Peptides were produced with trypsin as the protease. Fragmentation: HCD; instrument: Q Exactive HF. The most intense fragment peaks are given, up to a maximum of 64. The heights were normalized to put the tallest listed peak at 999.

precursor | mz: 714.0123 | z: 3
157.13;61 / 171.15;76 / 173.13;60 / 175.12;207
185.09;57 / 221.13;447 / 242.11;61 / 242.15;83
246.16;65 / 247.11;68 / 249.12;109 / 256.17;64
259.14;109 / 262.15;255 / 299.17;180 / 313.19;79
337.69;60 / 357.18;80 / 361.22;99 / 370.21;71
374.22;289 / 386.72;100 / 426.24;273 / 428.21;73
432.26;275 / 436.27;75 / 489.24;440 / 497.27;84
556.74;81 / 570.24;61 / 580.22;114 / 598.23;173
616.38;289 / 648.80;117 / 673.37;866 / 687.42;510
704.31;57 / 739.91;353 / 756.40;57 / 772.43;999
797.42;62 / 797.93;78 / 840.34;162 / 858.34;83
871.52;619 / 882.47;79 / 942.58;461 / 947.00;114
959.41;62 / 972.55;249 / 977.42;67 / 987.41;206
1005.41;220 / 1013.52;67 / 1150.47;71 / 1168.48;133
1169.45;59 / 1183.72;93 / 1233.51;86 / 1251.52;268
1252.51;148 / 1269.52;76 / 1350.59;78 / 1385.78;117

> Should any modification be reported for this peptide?
Yes, this peptide carries propionylation on K13.

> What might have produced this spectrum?
- EAMEHPYFYTVVK[Propionyl]DQAR (90%)

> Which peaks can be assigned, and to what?
y1: 175.12
y2: 246.16
y3: 374.22
y4: 489.24
y5: 673.37
y6: 772.43
y6++: 386.72
y8: 972.55
b5: 598.23
b7: 858.34
b8: 1005.41
b9: 1168.48
b10: 1269.52
b5-H2O: 580.22
b7-H2O: 840.34
b8-H2O: 987.41
b9-H2O: 1150.47
b10-H2O: 1251.52
b11-H2O: 1350.59
a5: 570.24
a8: 977.42
int K[Propionyl]DQ: 428.21

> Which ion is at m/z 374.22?
m/z 374.22 is y3: the last 3 residues (QAR), charge 1+.

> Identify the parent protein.
Casein kinase II subunit alpha (CSNK2A1, P68400), residues 317 to 333 (other genes whose proteins hold it: 1).